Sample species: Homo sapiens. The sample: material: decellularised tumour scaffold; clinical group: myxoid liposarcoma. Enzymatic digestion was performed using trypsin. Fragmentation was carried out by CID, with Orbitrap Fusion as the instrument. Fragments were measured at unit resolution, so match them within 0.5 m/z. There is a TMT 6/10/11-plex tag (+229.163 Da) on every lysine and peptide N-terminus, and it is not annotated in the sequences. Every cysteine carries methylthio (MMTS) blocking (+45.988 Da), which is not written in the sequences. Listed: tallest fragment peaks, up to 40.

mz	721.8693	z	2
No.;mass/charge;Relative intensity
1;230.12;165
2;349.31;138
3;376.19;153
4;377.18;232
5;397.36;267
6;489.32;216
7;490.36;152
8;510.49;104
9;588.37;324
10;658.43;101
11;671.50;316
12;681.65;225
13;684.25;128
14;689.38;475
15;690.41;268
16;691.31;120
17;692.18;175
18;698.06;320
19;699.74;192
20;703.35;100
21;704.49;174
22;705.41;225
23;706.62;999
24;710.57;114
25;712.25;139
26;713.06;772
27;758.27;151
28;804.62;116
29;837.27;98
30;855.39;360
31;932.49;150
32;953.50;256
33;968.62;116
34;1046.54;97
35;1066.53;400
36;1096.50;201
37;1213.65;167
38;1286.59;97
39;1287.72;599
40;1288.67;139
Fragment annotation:
588.37 y5
953.50 y8 +CSE
1066.53 y9 +L
377.18 b1 +F
490.36 b2 +L
855.39 b5 +CSE
968.62 b6 +L
1096.50 b7 +Q
349.31 a1
713.06 precursor-H2O++
ID: FLCSELQATR
Est. probability: 99%
Modifications: only the fixed ones | Monoisotopic mass: 1441.7260 Da | Matched intensity: 31% | Bond coverage: 5 of 9 | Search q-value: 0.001 | Taxon: Homo sapiens | Observed mass: 1441.724 Da | Order not shown by the fragments: C3-E5, A8-R10